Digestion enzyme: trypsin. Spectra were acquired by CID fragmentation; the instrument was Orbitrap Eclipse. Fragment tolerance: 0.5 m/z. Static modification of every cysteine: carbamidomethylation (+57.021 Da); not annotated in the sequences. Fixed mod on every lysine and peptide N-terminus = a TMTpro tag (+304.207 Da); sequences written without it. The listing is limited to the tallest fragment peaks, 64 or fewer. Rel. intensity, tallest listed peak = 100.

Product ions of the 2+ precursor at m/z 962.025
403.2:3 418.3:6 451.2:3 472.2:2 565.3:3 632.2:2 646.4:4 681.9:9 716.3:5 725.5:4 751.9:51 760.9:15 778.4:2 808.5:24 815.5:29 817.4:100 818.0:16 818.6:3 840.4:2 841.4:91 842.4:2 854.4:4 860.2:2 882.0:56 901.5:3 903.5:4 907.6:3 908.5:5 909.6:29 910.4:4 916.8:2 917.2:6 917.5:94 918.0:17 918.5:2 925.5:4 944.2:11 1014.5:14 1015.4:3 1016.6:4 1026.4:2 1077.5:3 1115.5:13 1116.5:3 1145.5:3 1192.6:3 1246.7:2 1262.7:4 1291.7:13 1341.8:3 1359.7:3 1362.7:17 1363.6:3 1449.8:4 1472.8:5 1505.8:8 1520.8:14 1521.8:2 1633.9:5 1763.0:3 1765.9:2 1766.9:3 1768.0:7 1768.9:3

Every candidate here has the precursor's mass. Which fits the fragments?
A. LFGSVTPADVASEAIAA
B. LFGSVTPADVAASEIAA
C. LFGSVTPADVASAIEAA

C fits best. b and y ions matched in the spectrum: 15 for A, 16 for B and 18 for C.

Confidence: very strong, 99%
Marked peaks: 403.2 (y4), 632.2 (y7), 917.5 (y10), 1014.5 (y11), 1115.5 (y12), 1505.8 (y16), 418.3 (b1), 565.3 (b2), 808.5 (b5), 909.6 (b6), 1077.5 (b8), 1192.6 (b9), 1291.7 (b10), 1362.7 (b11), 1449.8 (b12), 1520.8 (b13), 1633.9 (b14), 1763.0 (b15), 910.4 (b6 M+1), 1015.4 (y11 M+1), 1116.5 (y12 M+1), 1363.6 (b11 M+1), 1521.8 (b13 M+1)